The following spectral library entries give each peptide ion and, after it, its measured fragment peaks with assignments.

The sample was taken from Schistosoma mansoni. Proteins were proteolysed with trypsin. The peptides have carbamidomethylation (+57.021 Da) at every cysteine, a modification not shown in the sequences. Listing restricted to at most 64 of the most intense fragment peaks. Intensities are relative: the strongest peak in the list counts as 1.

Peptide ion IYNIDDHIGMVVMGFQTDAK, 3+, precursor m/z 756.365
```text
169.133   0.17
171.112   0.18
173.129   0.19
175.119   0.57
183.113   0.23
183.149   0.26
185.165   0.25
197.128   0.23
199.180   0.24
200.139   0.39 = y2-H2O
201.123   0.31 = y2-NH3
211.144   0.21
215.139   0.19
218.059   0.21
218.150   0.33 = y2
227.175   0.22
228.134   0.33
229.118   0.20
243.133   0.16
246.123   0.24
249.159   1.00 = a2
251.149   0.16
260.195   0.19
272.171   0.51
274.119   0.33
277.154   0.28 = b2
278.113   0.20
315.166   0.15 = y3-H2O
317.176   0.33
346.118   0.17
368.119   0.19 = int DDH
391.197   0.18 = b3
434.227   0.45 = y4
562.281   0.21 = y5
567.256   0.19
595.242   0.39
618.369   0.27
672.397   0.26
695.346   0.45
706.442   0.54
708.332   0.18
709.351   0.33 = y6
730.312   0.16
765.350   0.18
766.372   0.89 = y7
810.366   0.48
871.392   0.34 = b7
896.396   0.22
897.412   0.83 = y8
908.468   0.34
923.458   0.66
940.439   0.17
989.511   0.32
995.458   0.16
996.473   0.78 = y9
1036.528   0.16
1041.502   0.37 = b9
1059.460   0.24
1094.538   0.17
1095.555   0.24 = y10
1172.538   0.53 = b10
1237.612   0.38
1271.610   0.17 = b11
1283.619   0.41 = y12
```
How sure: secure

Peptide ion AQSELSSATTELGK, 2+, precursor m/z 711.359
```text
102.055   0.11 = immonium E
110.071   0.28
120.081   0.14
129.102   0.65 = y1-H2O
130.086   0.15 = y1-NH3
136.076   0.18
147.113   0.22 = y1
155.081   0.11
157.133   0.07
166.049   0.29
171.076   0.08
173.128   0.13 = int LS-CO
175.119   0.24
183.076   0.76 = b2-NH3
183.149   0.09
185.092   0.08
186.123   0.10 = y2-H2O
189.087   0.13 = int SE-CO
197.128   0.08
199.071   0.11 = int SE-H2O
200.103   1.00 = b2
201.123   0.24 = int LS
204.134   0.42 = y2
211.144   0.07
215.138   0.09 = int EL-CO
216.098   0.07 = int QS
217.081   0.31 = int SE
231.097   0.08 = int TE
243.132   0.07 = int EL
252.097   0.11
257.124   0.08
269.124   0.18 = b3-H2O
270.106   0.10 = b3-NH3
287.134   0.22 = b3
310.103   0.08
312.155   0.10 = int SEL-H2O
314.134   0.08
317.218   0.42 = y3
330.166   0.15 = int SEL
343.206   0.09
381.139   0.10
395.166   0.07
398.165   0.13 = b4-H2O
428.252   0.09 = y4-H2O
430.191   0.07
446.261   0.20 = y4
472.204   0.11
486.291   0.07
512.296   0.09
541.223   0.15
547.310   0.26 = y5
559.233   0.12
648.357   0.28 = y6
654.309   0.15
657.354   0.09
672.323   0.11
690.329   0.08
701.363   0.07
719.394   0.21 = y7
806.424   0.35 = y8
893.455   0.79 = y9
1006.541   0.33 = y10
1135.591   0.07 = y11
1222.615   0.55 = y12
```
How sure: secure

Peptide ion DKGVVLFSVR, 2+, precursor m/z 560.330
```text
84.045   0.12
84.081   0.50 = immonium K-NH3
86.097   1.00 = immonium L/I
87.056   0.05
88.040   0.07 = a1
101.071   0.06
102.055   0.10
110.071   0.26
120.081   0.32 = immonium F
129.102   0.85
130.086   0.12
136.076   0.34
141.102   0.08
143.118   0.04
147.113   0.15
149.023   0.11
157.133   0.05
173.092   0.06
173.128   0.08
175.071   0.05
175.119   0.31 = y1
183.149   0.06
184.108   0.05
185.055   0.07
185.091   0.05
187.144   0.06
197.128   0.07
199.180   0.07
200.139   0.10
201.123   0.11
209.092   0.14
213.087   0.06
215.139   0.08
226.118   0.19 = b2-H2O
229.165   0.05
234.145   0.05
244.128   0.08 = b2
256.092   0.04
256.165   0.06 = int GVV
272.172   0.07
283.141   0.08 = b3-H2O
288.202   0.03
301.151   0.06 = b3
313.186   0.05
315.176   0.08
338.181   0.13
344.193   0.03 = y3-NH3
347.229   0.04
361.220   0.03 = y3
365.217   0.06
372.223   0.06 = a4
400.218   0.03 = b4
427.229   0.06
508.288   0.09 = y4
537.316   0.04
621.372   0.21 = y5
646.330   0.05
662.369   0.04
720.440   0.36 = y6
746.381   0.03
796.382   0.03
819.510   0.10 = y7
876.528   0.48 = y8
911.412   0.06
```
How sure: secure

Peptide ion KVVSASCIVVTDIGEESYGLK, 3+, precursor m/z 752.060
```text
159.092   0.34
171.148   0.13
173.128   0.08 = int VT-CO
175.119   0.22
183.113   0.08 = int VT-H2O
183.149   0.10
185.092   0.13
187.071   0.12 = int GE
197.128   0.11
201.123   0.23 = int VT
209.140   0.43
213.087   0.15
215.139   0.09
229.117   0.08 = int DI
237.134   0.25
244.165   0.16
260.197   0.20 = y2
261.090   0.10
294.144   0.09
312.151   0.12
317.218   0.22 = y3
332.208   0.10
441.198   0.27
480.281   0.19 = y4
485.309   0.11 = b5
550.284   0.11 = y5-NH3
567.316   0.30 = y5
600.356   0.13
618.284   0.12
641.363   0.15
665.308   0.12
696.358   0.23 = y6
732.375   0.62 = b7
765.415   0.09
778.392   0.11
803.391   0.08
807.372   0.11
817.459   0.17 = a8
825.394   0.24 = y7
831.401   0.08
845.455   0.95 = b8
882.419   0.98 = y8
884.404   0.08
906.440   0.09
916.531   0.08 = a9
931.463   0.10
944.528   0.69 = b9
954.581   0.08
964.476   0.26 = y18^2
995.503   0.38 = y9
1021.461   0.13
1041.453   0.09
1063.535   0.11 = y20^2
1110.529   0.28 = y10
1134.543   0.49
1211.576   0.43 = y11
1233.601   0.08
1259.658   0.08 = b12
1310.646   0.23 = y12
1370.673   0.25
1503.729   1.00
1575.741   0.08
1596.764   0.21
2018.057   0.09
```
How sure: secure

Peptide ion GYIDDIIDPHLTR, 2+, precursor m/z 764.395
```text
110.071   0.65 = immonium H
112.087   0.08 = immonium R-NH3
120.081   0.61
129.102   0.59
130.065   0.08
130.086   0.23
136.076   0.67 = immonium Y
143.118   0.08
147.112   0.26
169.133   0.16
173.128   0.18
175.119   0.41 = y1
183.149   0.13
187.144   0.21
193.097   0.22 = a2
197.128   0.12
199.108   0.13
199.180   0.08
201.123   0.19
211.144   0.09
215.138   0.24
221.091   0.12 = b2
226.155   0.33
227.102   0.18
229.118   0.10
240.097   0.18
242.149   0.10
244.165   0.24
257.124   0.16
261.157   0.06
276.166   0.05 = y2
279.097   0.05
283.141   0.05
284.124   0.22
288.202   0.06
309.119   0.10
311.135   0.07
317.175   0.13
327.130   0.18
344.145   0.12 = int IDD
355.197   0.11
369.176   0.09
383.193   0.10
423.198   0.09
451.232   0.08
452.213   0.05
469.227   0.10
469.314   0.16
485.249   0.10
571.272   0.06
606.337   0.05 = y5-NH3
623.362   1.00 = y5
628.337   0.06
672.391   0.05
738.380   0.05 = y6
756.403   0.07
788.427   0.08
789.410   0.08
851.474   0.06 = y7
859.469   0.19
972.552   0.07
973.568   0.07
1173.647   0.05
1527.849   0.67
```
How sure: secure